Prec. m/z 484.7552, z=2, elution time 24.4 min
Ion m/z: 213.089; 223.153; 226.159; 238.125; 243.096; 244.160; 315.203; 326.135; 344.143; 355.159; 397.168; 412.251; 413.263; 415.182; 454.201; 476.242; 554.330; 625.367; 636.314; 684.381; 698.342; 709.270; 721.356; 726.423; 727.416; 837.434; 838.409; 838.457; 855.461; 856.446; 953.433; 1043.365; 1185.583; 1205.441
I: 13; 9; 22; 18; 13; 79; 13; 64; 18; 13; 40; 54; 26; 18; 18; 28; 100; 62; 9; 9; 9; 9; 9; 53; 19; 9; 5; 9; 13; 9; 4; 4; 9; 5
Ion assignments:
315.20 y3
412.25 y4
554.33 y6
625.37 y7
726.42 y8
855.46 y9
243.10 b2
344.14 b3
415.18 b4
837.43 y9-H2O
326.14 b3-H2O
397.17 b4-H2O
476.24 p-NH3^2+
Best hit: (ac)-AETAAAPAPK 0.99
Chemical formula: C42H69N11O15
Calculated monoisotopic mass: 967.4975 Da
Intensity explained: 61%
Bonds covered: 6 of 9
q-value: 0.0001
Source protein: H1.0 linker histone (LOC110491606, A0A060VV51)
Residues: 2-11
Protein's organism: Oncorhynchus mykiss
Neutral mass: 967.496 Da

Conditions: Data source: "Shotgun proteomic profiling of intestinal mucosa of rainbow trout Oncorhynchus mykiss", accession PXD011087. The sample is from Oncorhynchus mykiss. Experimental condition: material: posterior intestinal mucosa; treatment: Yersinia ruckeri biotype 1 (CSF007-82) bath exposure; time: 3 days post exposure; extract: FASP tryptic digest. The digestion used trypsin. The experiment used TripleTOF 5600 as its mass spectrometer.